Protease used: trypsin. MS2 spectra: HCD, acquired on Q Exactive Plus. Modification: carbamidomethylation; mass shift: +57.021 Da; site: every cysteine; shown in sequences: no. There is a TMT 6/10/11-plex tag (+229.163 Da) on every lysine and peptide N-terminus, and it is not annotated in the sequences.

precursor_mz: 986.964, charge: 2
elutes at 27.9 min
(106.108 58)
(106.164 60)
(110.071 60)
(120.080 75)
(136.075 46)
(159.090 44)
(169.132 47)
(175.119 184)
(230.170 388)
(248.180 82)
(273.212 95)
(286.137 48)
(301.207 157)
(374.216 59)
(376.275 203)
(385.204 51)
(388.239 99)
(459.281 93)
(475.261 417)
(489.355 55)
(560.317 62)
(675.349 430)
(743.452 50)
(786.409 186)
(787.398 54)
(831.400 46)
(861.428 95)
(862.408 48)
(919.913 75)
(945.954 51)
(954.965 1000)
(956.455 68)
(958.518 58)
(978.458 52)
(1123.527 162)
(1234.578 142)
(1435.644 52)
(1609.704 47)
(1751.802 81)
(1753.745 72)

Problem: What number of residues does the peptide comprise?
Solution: 15 residues in total.

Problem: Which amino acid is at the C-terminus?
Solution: Arginine, symbol R.

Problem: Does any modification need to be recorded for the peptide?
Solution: Yes, namely oxidation on M9.

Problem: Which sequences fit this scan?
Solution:
1. ASATDWFDM(+15.99)LDTQAR (confidence 99%)

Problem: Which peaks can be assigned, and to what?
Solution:
m/z 954.97: precursor-64^2
m/z 675.35: b5
m/z 475.26: y4
m/z 230.17: tag ion
m/z 786.41: y7-64
m/z 175.12: y1
m/z 1123.53: b8
m/z 301.21: b1
m/z 1234.58: y10-64
m/z 388.24: b2
m/z 861.43: b6
m/z 273.21: a1
m/z 459.28: b3
m/z 120.08: imm(F)
m/z 560.32: b4
m/z 374.22: y3
m/z 978.46: precursor-17^2
m/z 159.09: imm(W)

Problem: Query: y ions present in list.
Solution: y1, y3 and y4.